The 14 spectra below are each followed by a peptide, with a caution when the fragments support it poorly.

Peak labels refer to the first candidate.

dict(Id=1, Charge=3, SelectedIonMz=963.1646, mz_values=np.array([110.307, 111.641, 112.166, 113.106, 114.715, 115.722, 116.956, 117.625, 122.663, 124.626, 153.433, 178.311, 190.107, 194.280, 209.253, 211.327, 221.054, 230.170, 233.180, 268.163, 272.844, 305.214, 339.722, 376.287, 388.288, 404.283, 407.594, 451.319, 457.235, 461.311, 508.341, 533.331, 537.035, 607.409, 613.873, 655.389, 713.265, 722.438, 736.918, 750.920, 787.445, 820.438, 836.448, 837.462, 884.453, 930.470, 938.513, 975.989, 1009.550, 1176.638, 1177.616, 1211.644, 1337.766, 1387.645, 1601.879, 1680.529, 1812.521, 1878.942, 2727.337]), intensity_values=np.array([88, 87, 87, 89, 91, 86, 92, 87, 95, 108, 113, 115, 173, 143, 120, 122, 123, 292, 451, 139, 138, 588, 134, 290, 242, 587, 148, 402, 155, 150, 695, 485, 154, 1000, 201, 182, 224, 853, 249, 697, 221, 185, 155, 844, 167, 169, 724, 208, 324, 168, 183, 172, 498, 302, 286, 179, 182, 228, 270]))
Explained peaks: 451.319 -> y1, 508.341 -> y2, 607.409 -> y3, 722.438 -> y4, 837.462 -> y5, 938.513 -> y6, 1009.550 -> y7, 1387.645 -> y10, 404.283 -> b1, 533.331 -> b5++, 1337.766 -> b8, 750.920 -> b9++, 1601.879 -> b10, 1878.942 -> b12, 820.438 -> y5-NH3, 376.287 -> a1, 305.214 -> tag ion
Putative peptide: [+304.2071]-VGK[+304.2071]GDSGQYTC[+45.9877]QATN[+0.9840]DVGK[+304.2071]
Match probability: 90%

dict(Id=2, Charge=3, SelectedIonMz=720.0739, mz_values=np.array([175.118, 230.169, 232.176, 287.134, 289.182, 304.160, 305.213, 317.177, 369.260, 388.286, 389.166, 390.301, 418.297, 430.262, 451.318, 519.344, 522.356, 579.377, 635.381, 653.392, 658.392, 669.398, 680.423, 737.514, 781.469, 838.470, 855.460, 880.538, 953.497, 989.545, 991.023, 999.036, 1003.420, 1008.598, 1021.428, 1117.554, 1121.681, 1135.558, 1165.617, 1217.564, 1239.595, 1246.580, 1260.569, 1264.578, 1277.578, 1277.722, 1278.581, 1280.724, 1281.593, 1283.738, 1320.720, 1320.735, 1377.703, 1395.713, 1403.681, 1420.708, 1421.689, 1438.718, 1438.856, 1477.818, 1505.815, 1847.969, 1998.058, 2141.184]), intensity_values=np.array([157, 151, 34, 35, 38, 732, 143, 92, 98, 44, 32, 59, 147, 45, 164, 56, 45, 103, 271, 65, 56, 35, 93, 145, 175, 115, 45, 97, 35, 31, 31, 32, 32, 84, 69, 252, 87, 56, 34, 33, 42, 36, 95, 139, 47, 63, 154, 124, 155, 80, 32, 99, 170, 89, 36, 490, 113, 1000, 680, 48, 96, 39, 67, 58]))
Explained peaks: 451.318 -> y1, 653.392 -> y2, 838.470 -> y4, 953.497 -> y5, 1421.689 -> y10, 737.514 -> b1, 369.260 -> b1++, 1320.735 -> b7, 1505.815 -> b9, 635.381 -> y2-H2O, 1403.681 -> y10-H2O, 1477.818 -> a9, 305.213 -> tag ion
Putative peptide: [+304.2071]-K[+304.2071]PNEGADGQW[+15.9949]K[+304.2071]
Match probability: 40%

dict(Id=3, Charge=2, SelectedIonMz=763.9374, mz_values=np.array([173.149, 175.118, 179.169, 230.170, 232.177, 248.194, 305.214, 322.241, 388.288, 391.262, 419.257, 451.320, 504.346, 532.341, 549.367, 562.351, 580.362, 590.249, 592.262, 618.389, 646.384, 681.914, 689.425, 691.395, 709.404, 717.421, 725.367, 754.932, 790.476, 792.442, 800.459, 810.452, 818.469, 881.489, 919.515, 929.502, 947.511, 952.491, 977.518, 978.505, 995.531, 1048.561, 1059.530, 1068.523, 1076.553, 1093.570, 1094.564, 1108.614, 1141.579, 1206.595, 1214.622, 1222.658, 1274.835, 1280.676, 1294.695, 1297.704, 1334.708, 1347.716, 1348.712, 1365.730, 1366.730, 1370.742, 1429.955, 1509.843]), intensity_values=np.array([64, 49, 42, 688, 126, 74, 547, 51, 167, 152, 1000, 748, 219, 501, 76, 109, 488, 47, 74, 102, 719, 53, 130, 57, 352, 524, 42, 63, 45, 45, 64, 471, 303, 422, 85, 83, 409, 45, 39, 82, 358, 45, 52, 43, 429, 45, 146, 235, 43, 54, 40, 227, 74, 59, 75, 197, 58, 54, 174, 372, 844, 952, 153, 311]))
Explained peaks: 451.320 -> y1, 580.362 -> y2, 709.404 -> y3, 810.452 -> y4, 881.489 -> y5, 995.531 -> y6, 1108.614 -> y7, 419.257 -> b1, 532.341 -> b2, 646.384 -> b3, 717.421 -> b4, 818.469 -> b5, 947.511 -> b6, 1076.553 -> b7, 562.351 -> y2-H2O, 691.395 -> y3-H2O, 792.442 -> y4-H2O, 977.518 -> y6-H2O, 978.505 -> y6-NH3, 800.459 -> b5-H2O, 929.502 -> b6-H2O, 1059.530 -> b7-NH3, 391.262 -> a1, 504.346 -> a2, 618.389 -> a3, 689.425 -> a4, 790.476 -> a5, 919.515 -> a6, 1048.561 -> a7, 754.932 -> precursor-H2O++, 305.214 -> tag ion
Putative peptide: [+304.2071]-NLNATEEK[+304.2071]
Match probability: 99%
PTMs: a TMTpro tag on the N-terminus and a TMTpro tag on K8
Molecular formula: C53[13C]14H113N13[15N]4O22
Monoisotopic mass: 1525.8597 Da
Explained intensity: 62%
Bonds covered: 7 of 7
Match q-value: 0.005
Cleavage: one end was not made by the enzyme
Order taken from the database: none

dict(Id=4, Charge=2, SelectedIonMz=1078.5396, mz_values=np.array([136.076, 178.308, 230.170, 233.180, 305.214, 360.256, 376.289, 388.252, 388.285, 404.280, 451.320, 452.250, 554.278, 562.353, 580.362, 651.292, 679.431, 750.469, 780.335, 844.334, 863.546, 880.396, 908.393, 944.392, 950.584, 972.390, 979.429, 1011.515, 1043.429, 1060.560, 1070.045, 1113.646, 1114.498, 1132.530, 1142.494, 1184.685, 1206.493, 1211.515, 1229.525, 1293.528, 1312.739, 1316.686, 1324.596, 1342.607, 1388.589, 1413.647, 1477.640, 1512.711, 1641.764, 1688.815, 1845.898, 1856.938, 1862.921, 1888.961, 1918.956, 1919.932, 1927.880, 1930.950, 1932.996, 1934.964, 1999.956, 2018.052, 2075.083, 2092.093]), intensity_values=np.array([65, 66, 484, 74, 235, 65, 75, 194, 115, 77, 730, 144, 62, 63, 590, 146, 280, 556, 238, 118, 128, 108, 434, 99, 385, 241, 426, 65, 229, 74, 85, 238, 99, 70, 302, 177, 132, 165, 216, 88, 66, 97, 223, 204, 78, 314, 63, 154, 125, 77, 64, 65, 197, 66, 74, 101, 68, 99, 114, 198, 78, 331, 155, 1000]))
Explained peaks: 451.320 -> y1, 580.362 -> y2, 679.431 -> y3, 750.469 -> y4, 863.546 -> y5, 950.584 -> y6, 1113.646 -> y7, 1184.685 -> y8, 1312.739 -> y9, 452.250 -> b1, 844.334 -> b4, 972.390 -> b5, 1043.429 -> b6, 1206.493 -> b7, 1293.528 -> b8, 1477.640 -> b10, 562.353 -> y2-H2O, 651.292 -> b3-CH4SO, 780.335 -> b4-CH4SO, 908.393 -> b5-CH4SO, 979.429 -> b6-CH4SO, 1142.494 -> b7-CH4SO, 1229.525 -> b8-CH4SO, 1342.607 -> b9-CH4SO, 1388.589 -> b9-H2O, 1413.647 -> b10-CH4SO, 1512.711 -> b11-CH4SO, 1641.764 -> b12-CH4SO, 944.392 -> a5, 136.076 -> Y immonium, 305.214 -> tag ion
Putative peptide: [+304.2071]-M[+15.9949]C[+45.9877]NEQAYSIAVEK[+304.2071]
Match probability: 90%

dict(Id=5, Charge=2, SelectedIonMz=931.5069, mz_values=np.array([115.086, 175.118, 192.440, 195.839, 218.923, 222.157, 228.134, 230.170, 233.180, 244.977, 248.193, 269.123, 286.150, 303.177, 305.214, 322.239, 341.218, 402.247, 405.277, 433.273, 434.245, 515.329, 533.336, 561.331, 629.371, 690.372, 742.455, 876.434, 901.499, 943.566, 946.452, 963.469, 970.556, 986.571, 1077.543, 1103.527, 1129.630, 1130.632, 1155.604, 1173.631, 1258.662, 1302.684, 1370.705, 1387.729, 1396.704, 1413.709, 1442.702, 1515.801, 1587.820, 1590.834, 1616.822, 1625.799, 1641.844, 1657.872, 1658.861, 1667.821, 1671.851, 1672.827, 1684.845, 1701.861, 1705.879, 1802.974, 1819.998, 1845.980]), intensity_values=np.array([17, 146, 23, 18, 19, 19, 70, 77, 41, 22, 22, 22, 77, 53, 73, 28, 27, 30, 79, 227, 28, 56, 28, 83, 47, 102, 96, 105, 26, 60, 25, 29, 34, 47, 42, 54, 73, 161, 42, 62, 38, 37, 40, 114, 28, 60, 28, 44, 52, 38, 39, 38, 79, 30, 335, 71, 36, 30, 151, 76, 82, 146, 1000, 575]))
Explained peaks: 175.118 -> y1, 303.177 -> y2, 402.247 -> y3, 515.329 -> y4, 986.571 -> y8, 433.273 -> b1, 561.331 -> b2, 690.372 -> b3, 876.434 -> b5, 963.469 -> b6, 286.150 -> y2-NH3, 1155.604 -> y10-NH3, 405.277 -> a1, 533.336 -> a2, 341.218 -> internal LVQ, 305.214 -> tag ion
Putative peptide: [+304.2071]-QQEGESRLN[+0.9840]LVQR
Match probability: 85%
PTMs: a TMTpro tag on the N-terminus and deamidation on N9
Molecular formula: C71[13C]7H133N23[15N]2O27
Monoisotopic mass: 1860.9978 Da
Explained intensity: 22%
Bonds covered: 9 of 12
Order taken from the database: G4-E5, R7-N9

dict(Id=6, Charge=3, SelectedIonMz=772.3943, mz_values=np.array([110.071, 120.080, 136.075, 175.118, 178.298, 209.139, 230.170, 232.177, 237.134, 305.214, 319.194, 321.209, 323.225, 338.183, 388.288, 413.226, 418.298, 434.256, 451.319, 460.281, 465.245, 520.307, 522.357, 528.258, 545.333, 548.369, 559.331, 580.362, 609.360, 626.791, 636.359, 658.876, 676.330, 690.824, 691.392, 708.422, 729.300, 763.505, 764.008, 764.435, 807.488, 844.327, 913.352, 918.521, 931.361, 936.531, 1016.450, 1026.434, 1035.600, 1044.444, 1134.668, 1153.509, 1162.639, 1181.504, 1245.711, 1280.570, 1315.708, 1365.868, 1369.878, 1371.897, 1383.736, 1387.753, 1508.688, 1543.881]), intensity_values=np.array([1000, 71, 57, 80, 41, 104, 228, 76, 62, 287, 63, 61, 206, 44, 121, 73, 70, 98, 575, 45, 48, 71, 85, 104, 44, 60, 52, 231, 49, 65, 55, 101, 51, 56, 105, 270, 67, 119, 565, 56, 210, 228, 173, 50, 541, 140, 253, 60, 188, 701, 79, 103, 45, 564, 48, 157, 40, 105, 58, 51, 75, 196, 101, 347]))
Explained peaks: 451.319 -> y1, 580.362 -> y2, 708.422 -> y3, 807.488 -> y4, 936.531 -> y5, 1035.600 -> y6, 1134.668 -> y7, 729.300 -> b3, 844.327 -> b4, 931.361 -> b5, 1044.444 -> b6, 1181.504 -> b7, 1280.570 -> b8, 1508.688 -> b10, 691.392 -> y3-NH3, 918.521 -> y5-H2O, 913.352 -> b5-H2O, 1026.434 -> b6-H2O, 1016.450 -> a6, 1153.509 -> a7, 209.139 -> internal HV-CO, 237.134 -> internal HV, 338.183 -> internal SIH, 465.245 -> internal HVVE, 110.071 -> H immonium, 305.214 -> tag ion
Putative peptide: [+304.2071]-GC[+45.9877]W[+31.9898]DSIHVVEVQEK[+304.2071]
Match probability: 40%

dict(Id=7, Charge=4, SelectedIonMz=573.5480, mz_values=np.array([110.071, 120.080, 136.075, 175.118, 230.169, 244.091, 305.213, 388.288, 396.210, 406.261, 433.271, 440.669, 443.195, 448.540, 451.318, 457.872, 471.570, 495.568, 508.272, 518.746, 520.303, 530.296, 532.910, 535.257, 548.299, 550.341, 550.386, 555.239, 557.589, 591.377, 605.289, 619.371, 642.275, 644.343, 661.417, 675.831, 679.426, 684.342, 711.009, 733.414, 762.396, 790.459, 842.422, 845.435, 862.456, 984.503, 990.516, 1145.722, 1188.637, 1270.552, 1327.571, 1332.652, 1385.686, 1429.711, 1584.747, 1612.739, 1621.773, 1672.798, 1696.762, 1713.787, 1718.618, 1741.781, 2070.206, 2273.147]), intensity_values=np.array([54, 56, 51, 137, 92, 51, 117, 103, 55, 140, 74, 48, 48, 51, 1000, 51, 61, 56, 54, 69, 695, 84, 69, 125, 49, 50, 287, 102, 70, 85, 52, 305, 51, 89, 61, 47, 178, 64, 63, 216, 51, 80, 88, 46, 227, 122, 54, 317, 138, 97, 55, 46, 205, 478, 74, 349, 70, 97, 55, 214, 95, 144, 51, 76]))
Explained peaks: 451.318 -> y1, 550.386 -> y2, 679.426 -> y3, 1332.652 -> y9, 1429.711 -> y10, 1672.798 -> y12, 406.261 -> b1, 520.303 -> b2, 619.371 -> b3, 733.414 -> b4, 862.456 -> b5, 1270.552 -> b9, 1612.739 -> b12, 1741.781 -> b13, 661.417 -> y3-H2O, 790.459 -> y4-NH3, 845.435 -> b5-NH3, 591.377 -> a3, 1584.747 -> a12, 1713.787 -> a13, 244.091 -> internal NE, 305.213 -> tag ion
Putative peptide: [+304.2071]-TNVNEPASDTLQEVK[+304.2071] with a calcium ion in place of two protons (+37.947 Da); the site is not settled
Match probability: 90%

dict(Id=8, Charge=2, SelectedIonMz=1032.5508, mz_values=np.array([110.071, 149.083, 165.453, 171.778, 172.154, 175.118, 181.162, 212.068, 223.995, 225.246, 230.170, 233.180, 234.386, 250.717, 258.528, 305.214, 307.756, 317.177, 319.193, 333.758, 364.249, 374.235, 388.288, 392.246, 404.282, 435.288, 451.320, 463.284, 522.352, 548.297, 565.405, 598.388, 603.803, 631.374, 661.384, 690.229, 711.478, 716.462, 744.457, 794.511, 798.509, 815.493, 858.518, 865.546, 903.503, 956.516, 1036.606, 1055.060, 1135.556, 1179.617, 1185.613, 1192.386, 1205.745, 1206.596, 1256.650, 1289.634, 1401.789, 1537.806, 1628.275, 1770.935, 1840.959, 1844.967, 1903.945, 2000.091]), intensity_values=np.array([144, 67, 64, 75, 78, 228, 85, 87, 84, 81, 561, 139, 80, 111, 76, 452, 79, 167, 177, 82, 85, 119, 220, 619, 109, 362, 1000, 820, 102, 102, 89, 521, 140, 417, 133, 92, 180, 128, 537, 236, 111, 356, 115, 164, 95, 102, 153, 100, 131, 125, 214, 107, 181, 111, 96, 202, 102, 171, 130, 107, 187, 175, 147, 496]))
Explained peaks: 451.320 -> y1, 598.388 -> y2, 711.478 -> y3, 392.246 -> b1, 463.284 -> b2, 631.374 -> b4, 744.457 -> b5, 815.493 -> b6, 1135.556 -> b9, 1206.596 -> b10, 794.511 -> y4-CH4SO, 865.546 -> y5-CH4SO, 1036.606 -> y7-CH4SO, 1185.613 -> y8-CH4SO, 1256.650 -> y9-CH4SO, 1289.634 -> b11-CH4SO, 364.249 -> a1, 435.288 -> a2, 716.462 -> a5, 305.214 -> tag ion
Putative peptide: [+304.2071]-SAPALAC[+45.9877]GNAM[+15.9949]IFK[+304.2071]
Match probability: 90%

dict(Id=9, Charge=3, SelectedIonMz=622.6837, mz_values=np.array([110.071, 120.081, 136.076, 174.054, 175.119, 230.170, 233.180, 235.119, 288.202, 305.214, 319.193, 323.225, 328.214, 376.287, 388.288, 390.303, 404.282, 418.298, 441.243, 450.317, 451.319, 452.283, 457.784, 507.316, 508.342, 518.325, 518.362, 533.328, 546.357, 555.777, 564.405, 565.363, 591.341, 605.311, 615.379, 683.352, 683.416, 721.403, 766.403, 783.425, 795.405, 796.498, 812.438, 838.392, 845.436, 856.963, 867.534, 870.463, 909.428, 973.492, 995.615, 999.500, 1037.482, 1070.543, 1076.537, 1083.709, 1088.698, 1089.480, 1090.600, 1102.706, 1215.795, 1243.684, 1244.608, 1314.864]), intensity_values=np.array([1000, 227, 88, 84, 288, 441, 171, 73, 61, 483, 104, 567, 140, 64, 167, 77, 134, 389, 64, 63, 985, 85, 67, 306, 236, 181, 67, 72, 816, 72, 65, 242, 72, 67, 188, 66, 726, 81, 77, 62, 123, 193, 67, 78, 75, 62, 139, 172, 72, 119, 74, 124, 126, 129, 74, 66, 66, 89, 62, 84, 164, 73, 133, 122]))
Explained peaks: 451.319 -> y1, 508.342 -> y2, 565.363 -> y3, 783.425 -> y4, 870.463 -> y5, 999.500 -> y6, 1070.543 -> y7, 418.298 -> b1, 546.357 -> b2, 683.416 -> b3, 796.498 -> b4, 867.534 -> b5, 766.403 -> y4-NH3, 390.303 -> a1, 518.362 -> a2, 110.071 -> H immonium, 305.214 -> tag ion
Putative peptide: [+304.2071]-LQHLAESW[+31.9898]GGK[+304.2071]
Match probability: 90%
PTMs: a TMTpro tag on the N-terminus, dioxidation on W8 and a TMTpro tag on K11
Molecular formula: C71[13C]14H134N18[15N]4O24
Monoisotopic mass: 1865.0292 Da
Explained intensity: 51%
Bonds covered: 10 of 10
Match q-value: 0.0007
Order taken from the database: none

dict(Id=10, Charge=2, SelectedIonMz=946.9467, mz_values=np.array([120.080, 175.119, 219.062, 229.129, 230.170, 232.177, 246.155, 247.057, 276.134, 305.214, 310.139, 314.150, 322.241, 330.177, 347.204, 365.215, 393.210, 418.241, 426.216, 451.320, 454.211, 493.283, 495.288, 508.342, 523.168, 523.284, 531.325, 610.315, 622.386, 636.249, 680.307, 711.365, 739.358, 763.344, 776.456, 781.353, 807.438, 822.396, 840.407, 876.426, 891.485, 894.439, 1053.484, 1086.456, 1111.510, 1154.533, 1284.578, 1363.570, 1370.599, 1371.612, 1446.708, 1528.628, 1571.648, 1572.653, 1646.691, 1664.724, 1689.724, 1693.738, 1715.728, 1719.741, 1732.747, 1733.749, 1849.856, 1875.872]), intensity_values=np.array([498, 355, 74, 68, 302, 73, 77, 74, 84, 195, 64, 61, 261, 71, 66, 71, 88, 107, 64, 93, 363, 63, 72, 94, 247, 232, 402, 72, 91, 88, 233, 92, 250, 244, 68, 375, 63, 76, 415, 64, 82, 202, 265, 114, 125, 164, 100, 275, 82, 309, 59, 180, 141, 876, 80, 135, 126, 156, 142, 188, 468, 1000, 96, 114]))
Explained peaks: 175.119 -> y1, 246.155 -> y2, 347.204 -> y3, 418.241 -> y4, 531.325 -> y5, 807.438 -> y7, 1053.484 -> y9, 1154.533 -> y10, 1370.599 -> y12, 523.284 -> b1, 610.315 -> b2, 739.358 -> b3, 840.407 -> b4, 1086.456 -> b6, 229.129 -> y2-NH3, 330.177 -> y3-NH3, 822.396 -> b4-H2O, 495.288 -> a1, 711.365 -> a3, 523.168 -> internal PC[+45.9877]FE, 636.249 -> internal PC[+45.9877]FEI, 120.080 -> F immonium, 305.214 -> tag ion
Putative peptide: [+304.2071]-W[+31.9898]SETPC[+45.9877]FEIATAR
Match probability: 40%

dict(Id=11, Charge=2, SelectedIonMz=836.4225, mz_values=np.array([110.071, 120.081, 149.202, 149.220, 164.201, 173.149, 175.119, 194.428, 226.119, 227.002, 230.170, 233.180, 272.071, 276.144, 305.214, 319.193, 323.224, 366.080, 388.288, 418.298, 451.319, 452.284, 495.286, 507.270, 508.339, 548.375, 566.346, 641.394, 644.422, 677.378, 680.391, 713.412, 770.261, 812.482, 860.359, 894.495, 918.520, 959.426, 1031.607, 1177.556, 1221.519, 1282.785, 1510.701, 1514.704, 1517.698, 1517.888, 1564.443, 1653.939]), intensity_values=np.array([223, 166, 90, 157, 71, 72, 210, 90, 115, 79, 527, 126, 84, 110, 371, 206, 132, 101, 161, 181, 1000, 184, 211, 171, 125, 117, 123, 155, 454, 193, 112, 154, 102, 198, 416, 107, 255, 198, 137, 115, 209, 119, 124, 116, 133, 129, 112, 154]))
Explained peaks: 451.319 -> y1, 566.346 -> y2, 713.412 -> y3, 812.482 -> y4, 1177.556 -> y7, 495.286 -> b1, 860.359 -> b4, 959.426 -> b5, 1221.519 -> b7, 366.080 -> internal C[+45.9877]TD, 120.081 -> F immonium, 305.214 -> tag ion
Putative peptide: [+304.2071]-W[+3.9949]C[+45.9877]TDVFDK[+304.2071]
Match probability: 40%

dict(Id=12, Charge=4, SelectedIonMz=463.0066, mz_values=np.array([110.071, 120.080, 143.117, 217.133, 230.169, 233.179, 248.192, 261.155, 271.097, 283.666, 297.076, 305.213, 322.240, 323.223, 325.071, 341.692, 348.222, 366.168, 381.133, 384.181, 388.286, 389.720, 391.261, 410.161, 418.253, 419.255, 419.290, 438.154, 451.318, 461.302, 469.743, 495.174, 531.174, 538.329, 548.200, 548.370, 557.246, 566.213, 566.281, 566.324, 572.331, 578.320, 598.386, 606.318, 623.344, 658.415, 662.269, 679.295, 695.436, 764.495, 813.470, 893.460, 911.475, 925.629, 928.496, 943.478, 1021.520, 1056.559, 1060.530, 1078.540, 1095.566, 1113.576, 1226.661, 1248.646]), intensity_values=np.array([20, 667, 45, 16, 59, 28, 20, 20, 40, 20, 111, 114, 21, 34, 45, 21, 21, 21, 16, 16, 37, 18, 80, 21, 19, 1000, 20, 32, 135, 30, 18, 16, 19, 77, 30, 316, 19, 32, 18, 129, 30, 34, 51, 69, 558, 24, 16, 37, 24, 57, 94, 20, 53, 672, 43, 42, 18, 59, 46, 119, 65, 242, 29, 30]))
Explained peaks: 451.318 -> y1, 548.370 -> y2, 928.496 -> y5, 1056.559 -> y6, 1113.576 -> y7, 1226.661 -> y8, 419.255 -> b1, 566.324 -> b2, 623.344 -> b3, 658.415 -> y3-H2O, 911.475 -> y5-NH3, 1095.566 -> y7-H2O, 606.318 -> b3-NH3, 391.261 -> a1, 538.329 -> a2, 325.071 -> internal GQD[+23.9581], 381.133 -> internal QD[+23.9581]I, 438.154 -> internal IGQD[+23.9581], 120.080 -> F immonium, 305.213 -> tag ion
Putative peptide: [+304.2071]-NFGIGQDIQPK[+304.2071], carrying an aluminium ion in place of three protons (+23.958 Da) at an undetermined site
Match probability: 90%

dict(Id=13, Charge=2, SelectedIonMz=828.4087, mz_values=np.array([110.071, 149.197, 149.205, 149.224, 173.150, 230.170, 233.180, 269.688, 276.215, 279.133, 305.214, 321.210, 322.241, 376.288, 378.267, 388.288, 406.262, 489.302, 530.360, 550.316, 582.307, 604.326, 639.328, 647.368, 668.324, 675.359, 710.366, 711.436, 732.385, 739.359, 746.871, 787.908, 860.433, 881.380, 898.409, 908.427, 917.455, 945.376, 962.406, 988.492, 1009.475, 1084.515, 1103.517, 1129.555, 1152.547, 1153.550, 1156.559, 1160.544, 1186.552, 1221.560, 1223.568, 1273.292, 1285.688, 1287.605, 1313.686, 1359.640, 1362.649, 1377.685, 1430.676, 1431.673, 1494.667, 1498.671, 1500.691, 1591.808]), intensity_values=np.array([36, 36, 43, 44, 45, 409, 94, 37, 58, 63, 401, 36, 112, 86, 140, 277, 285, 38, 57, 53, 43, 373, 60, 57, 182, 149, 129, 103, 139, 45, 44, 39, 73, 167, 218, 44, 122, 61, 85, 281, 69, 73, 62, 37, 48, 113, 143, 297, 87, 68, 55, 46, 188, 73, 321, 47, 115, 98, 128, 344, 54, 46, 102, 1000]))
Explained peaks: 279.133 -> y2, 711.436 -> y3, 860.433 -> y4, 917.455 -> y5, 988.492 -> y6, 1103.517 -> y7, 406.262 -> b1, 668.324 -> b3, 739.359 -> b4, 945.376 -> b6, 1377.685 -> b7, 1186.552 -> y8-CH4SO, 489.302 -> b2-CH4SO, 604.326 -> b3-CH4SO, 675.359 -> b4-CH4SO, 732.385 -> b5-CH4SO, 881.380 -> b6-CH4SO, 1313.686 -> b7-CH4SO, 378.267 -> a1, 305.214 -> tag ion
Putative peptide: [+304.2071]-TM[+15.9949]DAGC[+45.9877]K[+304.2071]PY
Match probability: 90%

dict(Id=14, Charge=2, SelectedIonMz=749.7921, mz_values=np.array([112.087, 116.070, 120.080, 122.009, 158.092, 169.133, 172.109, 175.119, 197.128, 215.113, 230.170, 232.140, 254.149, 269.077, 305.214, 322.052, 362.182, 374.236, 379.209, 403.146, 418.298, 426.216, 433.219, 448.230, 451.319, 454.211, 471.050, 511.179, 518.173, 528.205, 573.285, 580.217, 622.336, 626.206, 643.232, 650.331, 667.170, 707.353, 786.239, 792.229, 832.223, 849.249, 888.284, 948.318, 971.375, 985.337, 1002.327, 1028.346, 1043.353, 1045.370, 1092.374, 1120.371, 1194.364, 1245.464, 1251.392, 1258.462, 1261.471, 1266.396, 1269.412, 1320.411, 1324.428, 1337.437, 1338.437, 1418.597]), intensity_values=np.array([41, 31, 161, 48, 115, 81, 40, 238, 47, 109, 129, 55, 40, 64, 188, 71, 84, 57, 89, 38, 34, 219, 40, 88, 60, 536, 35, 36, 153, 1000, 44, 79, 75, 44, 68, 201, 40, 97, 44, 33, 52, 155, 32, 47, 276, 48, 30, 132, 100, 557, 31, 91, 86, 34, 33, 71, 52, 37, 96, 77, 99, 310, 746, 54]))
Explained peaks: 175.119 -> y1, 232.140 -> y2, 379.209 -> y3, 528.205 -> y4, 643.232 -> y5, 792.229 -> y6, 849.249 -> y7, 948.318 -> y8, 1045.370 -> y9, 454.211 -> b1, 650.331 -> b3, 707.353 -> b4, 971.375 -> b6, 1120.371 -> b7, 158.092 -> y1-NH3, 215.113 -> y2-NH3, 362.182 -> y3-NH3, 511.179 -> y4-NH3, 626.206 -> y5-NH3, 832.223 -> y7-NH3, 1028.346 -> y9-NH3, 426.216 -> a1, 622.336 -> a3, 1092.374 -> a7, 169.133 -> internal PV-CO, 197.128 -> internal PV, 254.149 -> internal PVG, 322.052 -> internal GC[+45.9877]D, 403.146 -> internal PVGC[+45.9877], 471.050 -> internal GC[+45.9877]DC[+45.9877], 518.173 -> internal PVGC[+45.9877]D, 667.170 -> internal PVGC[+45.9877]DC[+45.9877], 112.087 -> R-NH3 immonium, 120.080 -> F immonium, 305.214 -> tag ion
Putative peptide: [+304.2071]-C[+45.9877]PVGC[+45.9877]DC[+45.9877]FGR
Match probability: 90%

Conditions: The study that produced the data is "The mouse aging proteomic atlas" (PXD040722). The sample under study is from Mus musculus. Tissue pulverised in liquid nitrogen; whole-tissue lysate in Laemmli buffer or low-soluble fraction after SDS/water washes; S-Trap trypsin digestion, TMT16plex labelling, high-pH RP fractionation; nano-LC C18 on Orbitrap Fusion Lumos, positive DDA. Protease: trypsin. The peptides were measured on Orbitrap Fusion Lumos.